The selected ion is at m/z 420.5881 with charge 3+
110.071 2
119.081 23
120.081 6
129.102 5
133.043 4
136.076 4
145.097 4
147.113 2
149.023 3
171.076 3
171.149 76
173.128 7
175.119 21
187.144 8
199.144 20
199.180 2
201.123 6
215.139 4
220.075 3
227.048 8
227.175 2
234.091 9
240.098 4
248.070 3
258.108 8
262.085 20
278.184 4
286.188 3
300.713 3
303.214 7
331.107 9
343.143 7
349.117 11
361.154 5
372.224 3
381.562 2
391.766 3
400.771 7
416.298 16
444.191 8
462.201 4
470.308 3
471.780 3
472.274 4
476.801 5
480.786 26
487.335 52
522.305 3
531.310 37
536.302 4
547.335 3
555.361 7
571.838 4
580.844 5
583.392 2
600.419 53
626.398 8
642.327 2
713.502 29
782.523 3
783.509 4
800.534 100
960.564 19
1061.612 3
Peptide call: VVTC[+57.0215]SLLALKR 0.99
Molecular formula: C55H102N16O15S | Calculated monoisotopic mass: 1258.7431 Da | Mass error: -0.5 ppm | Bonds covered: 10 of 10 | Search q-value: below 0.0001 | Protein: E3 ubiquitin-protein ligase listerin (LTN1, O94822) | Organism: Homo sapiens | Order not fixed by the main ion series: none
Assignments: y1 175.119 | y2 303.214 | y3 416.298 | y4 487.335 | y5 600.419 | y5^2+ 300.713 | y6 713.502 | y7 800.534 | y7^2+ 400.771 | y8 960.564 | y8^2+ 480.786 | y9 1061.612 | y9^2+ 531.310 | y10^2+ 580.844 | b2 199.144 | y2-NH3 286.188 | y4-NH3 470.308 | y5-NH3 583.392 | y7-H2O 782.523 | y7-NH3 783.509 | y7-H2O^2+ 391.766 | y8-H2O^2+ 471.780 | y8-NH3^2+ 472.274 | y9-H2O^2+ 522.305 | y10-H2O^2+ 571.838 | b6-H2O 642.327 | a2 171.149 | int(VT-CO) 173.128 | int(LL-CO) 199.180 | int(VT) 201.123 | int(C[+57.0215]S-CO) 220.075 | int(LL) 227.175 | int(TC[+57.0215]-CO) 234.091 | int(C[+57.0215]S) 248.070 | int(TC[+57.0215]) 262.085 | int(TC[+57.0215]S-H2O) 331.107 | int(VTC[+57.0215]-H2O) 343.143 | int(TC[+57.0215]S) 349.117 | int(VTC[+57.0215]) 361.154 | int(TC[+57.0215]SL) 462.201 | imm(C(cam)) 133.043

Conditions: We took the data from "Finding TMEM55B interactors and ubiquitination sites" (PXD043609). Organism of origin: Homo sapiens. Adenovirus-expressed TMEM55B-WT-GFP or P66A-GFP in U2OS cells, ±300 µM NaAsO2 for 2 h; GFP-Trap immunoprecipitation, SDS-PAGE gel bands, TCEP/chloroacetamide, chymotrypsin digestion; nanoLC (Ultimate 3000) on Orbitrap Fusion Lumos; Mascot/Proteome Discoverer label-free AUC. Recorded for this sample: strain: U2OS; material: cells; genotype: overexpression of TMEM55B-GFP; extract: GFP immunoprecipitation, gel bands. How were the spectra acquired? On Orbitrap Fusion Lumos, using HCD.